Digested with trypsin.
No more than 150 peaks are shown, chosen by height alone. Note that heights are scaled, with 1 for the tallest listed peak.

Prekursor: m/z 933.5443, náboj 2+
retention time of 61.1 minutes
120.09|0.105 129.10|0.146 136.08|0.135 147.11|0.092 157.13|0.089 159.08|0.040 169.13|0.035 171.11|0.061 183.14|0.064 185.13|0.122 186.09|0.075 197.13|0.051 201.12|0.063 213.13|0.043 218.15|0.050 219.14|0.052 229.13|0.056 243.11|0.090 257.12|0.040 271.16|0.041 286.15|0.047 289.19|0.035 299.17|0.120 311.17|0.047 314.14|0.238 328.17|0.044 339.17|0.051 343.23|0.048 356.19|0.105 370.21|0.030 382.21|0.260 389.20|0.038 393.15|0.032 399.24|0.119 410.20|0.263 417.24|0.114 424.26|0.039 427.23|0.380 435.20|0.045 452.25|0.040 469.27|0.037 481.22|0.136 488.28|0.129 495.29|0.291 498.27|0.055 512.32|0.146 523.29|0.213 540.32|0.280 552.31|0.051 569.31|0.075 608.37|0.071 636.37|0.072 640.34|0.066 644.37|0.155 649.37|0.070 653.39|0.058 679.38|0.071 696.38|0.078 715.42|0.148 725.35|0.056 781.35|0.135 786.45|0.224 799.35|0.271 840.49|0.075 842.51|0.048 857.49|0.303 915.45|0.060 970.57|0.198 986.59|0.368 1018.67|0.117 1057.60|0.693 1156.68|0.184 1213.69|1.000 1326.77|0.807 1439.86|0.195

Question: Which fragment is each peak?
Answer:
- y1 +K, 147.11
- y2 +A, 218.15
- y3 +A, 289.19
- y6 +AGA, 488.28
- y7 +K[+27.9949], 644.37
- y9 +AA, 786.45
- y10 +A, 857.49
- y11 +L, 970.57
- y12 +S, 1057.60
- y13 +V, 1156.68
- y14 +G, 1213.69
- y15 +L, 1326.77
- y16 +I, 1439.86
- b2 +LG, 171.11
- b4 +AN, 356.19
- b5 +A, 427.23
- b6 +I, 540.32
- y2-NH3, 201.12
- b4-NH3, 339.17
- b5-NH3, 410.20
- b6-NH3, 523.29
- b7-NH3, 636.37
- a5, 399.24
- a6, 512.32
- internal AI-CO, 157.13
- internal AI, 185.13
- internal AN, 186.09
- internal ANA, 257.12
- internal NAI, 299.17
- internal GANA, 314.14
- internal ANAI, 370.21

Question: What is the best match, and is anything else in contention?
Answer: LGANAILGVSLAAAK[+27.9949]AGAAAK (fairly confident, 90%)

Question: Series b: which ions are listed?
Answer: b2, b4, b5 and b6.

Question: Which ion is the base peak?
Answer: The signal at m/z 1213.69 corresponds to y14, namely the last 14 residues (GVSLAAAKAGAAAK), charge 1+.

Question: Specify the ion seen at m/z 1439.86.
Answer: Ion y16 is the peak at m/z 1439.86: the last 16 residues (ILGVSLAAAKAGAAAK), charge 1+.

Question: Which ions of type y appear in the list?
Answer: y1, y2, y3, y6, y7, y9, y10, y11, y12, y13, y14, y15 and y16.